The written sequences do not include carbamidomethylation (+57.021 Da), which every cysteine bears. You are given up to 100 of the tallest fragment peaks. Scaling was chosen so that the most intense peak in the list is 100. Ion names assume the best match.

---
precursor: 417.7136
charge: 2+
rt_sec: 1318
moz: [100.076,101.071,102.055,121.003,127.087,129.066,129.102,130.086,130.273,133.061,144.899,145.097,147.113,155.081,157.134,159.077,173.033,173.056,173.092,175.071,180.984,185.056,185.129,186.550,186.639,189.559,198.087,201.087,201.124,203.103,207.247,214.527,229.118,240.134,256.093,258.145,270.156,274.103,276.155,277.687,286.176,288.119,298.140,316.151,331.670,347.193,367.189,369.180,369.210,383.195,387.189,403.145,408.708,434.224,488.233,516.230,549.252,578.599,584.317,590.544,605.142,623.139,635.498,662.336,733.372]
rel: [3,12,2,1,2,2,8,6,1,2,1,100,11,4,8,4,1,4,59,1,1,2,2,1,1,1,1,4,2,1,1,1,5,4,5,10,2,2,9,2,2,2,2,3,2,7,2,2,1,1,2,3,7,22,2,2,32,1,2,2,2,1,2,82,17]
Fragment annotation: 147.113 (y1 +K); 276.155 (y2 +E); 347.193 (y3 +A); 434.224 (y4 +S); 549.252 (y5 +D); 662.336 (y6 +L); 331.670 (y6^2); 733.372 (y7 +A); 367.189 (y7^2); 173.092 (b2 +TA); 286.176 (b3 +L); 488.233 (b5 +DS); 129.102 (y1-18); 130.086 (y1-17); 258.145 (y2-18); 155.081 (b2-18); 383.195 (b4-18); 145.097 (a2); 408.708 (precursor-18^2); 157.134 (internal AL-28); 159.077 (internal SA); 185.129 (internal AL); 201.087 (internal AE); 201.124 (internal LD-28); 229.118 (internal LD); 256.093 (internal DSA-18); 274.103 (internal DSA); 288.119 (internal SAE); 298.140 (internal LDS-18); 316.151 (internal LDS); 387.189 (internal ALDS); 403.145 (internal DSAE); 102.055 (immonium E)
First choice: TALDSAEK (confident)
Modified residues: none
Elemental formula: C34H59N9O15
Backbone bonds with an ion: 7 of 7
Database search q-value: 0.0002
Measured neutral mass: 833.413 Da
Order not shown by the fragments: none

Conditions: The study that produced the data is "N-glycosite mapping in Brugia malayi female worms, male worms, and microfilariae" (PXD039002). Taxon: Brugia malayi. Worm lysis in SDS/DTT, FASP trypsin digestion, optional Fbs1-GYR N-glycopeptide enrichment, PNGase F deglycosylation in 18O water; nanoLC C18 (Aurora 25 cm) 180 min gradient, Q Exactive, top-10 stepped-energy HCD, technical triplicates. Conditions of this sample: material: whole worms; time: adult male; treatment: PNGase F deglycosylation in 18O water; extract: total tryptic peptides (no enrichment). Digestion: trypsin. The experiment used Q Exactive as its mass spectrometer.